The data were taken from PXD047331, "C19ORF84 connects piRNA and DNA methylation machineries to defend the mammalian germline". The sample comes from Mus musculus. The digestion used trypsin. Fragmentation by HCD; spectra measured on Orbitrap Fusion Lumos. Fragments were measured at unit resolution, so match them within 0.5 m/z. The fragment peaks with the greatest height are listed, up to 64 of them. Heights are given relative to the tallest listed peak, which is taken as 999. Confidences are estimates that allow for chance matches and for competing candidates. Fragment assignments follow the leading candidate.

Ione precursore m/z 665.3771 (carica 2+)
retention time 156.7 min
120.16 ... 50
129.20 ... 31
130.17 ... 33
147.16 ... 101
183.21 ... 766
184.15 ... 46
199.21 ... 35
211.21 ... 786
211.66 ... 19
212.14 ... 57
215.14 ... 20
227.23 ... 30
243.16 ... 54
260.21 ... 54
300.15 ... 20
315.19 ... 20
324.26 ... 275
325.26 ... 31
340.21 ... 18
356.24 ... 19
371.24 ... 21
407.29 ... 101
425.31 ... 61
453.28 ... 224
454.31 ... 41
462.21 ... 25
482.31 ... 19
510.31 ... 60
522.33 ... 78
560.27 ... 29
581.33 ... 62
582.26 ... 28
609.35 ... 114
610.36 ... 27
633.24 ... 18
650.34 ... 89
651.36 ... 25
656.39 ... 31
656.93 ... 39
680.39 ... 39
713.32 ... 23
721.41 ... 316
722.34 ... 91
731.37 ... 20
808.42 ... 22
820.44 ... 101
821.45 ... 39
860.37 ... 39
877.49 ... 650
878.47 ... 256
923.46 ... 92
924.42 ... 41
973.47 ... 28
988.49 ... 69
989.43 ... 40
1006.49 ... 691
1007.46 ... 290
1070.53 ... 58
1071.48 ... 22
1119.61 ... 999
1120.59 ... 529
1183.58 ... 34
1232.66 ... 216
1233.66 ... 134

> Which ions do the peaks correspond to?
1119.61 (y10), 211.21 (b2), 183.21 (a2), 1006.49 (y9), 877.49 (y8), 1120.59 (y10+i), 721.41 (y6), 1007.46 (y9+i), 324.26 (b3), 878.47 (y8+i), 453.28 (b4), 1232.66 (y11), 1233.66 (y11+i), 609.35 (b6), 147.16 (y1), 407.29 (y3), 820.44 (y7), 923.46 (b9), 722.34 (y6+i), 650.34 (y5), 522.33 (y4), 988.49 (y9-H2O), 425.31 (a4), 510.31 (b5), 1070.53 (b10), 243.16 (y2-NH3), 260.21 (y2), 120.16 (immonium F), 454.31 (b4+i), 924.42 (b9+i), 860.37 (y8-NH3), 680.39 (b7), 821.45 (y7+i), 1183.58 (b11), 130.17 (y1-NH3), 656.39 (parent-H2O(2+)), 129.20 (y1-H2O), 560.27 (y10(2+)), 610.36 (b6+i), 651.36 (y5+i), 808.42 (b8), 1071.48 (b10+i), 482.31 (a5)

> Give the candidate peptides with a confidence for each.
PLLEGVAQDFIK [99%]

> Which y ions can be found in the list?
y1, y2, y3, y4, y5, y6, y7, y8, y9, y10 and y11.

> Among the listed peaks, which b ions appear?
b2, b3, b4, b5, b6, b7, b8, b9, b10 and b11.

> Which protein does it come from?
Cholesterol side-chain cleavage enzyme, mitochondrial (Cyp11a1, Q9QZ82), residues 166 to 177.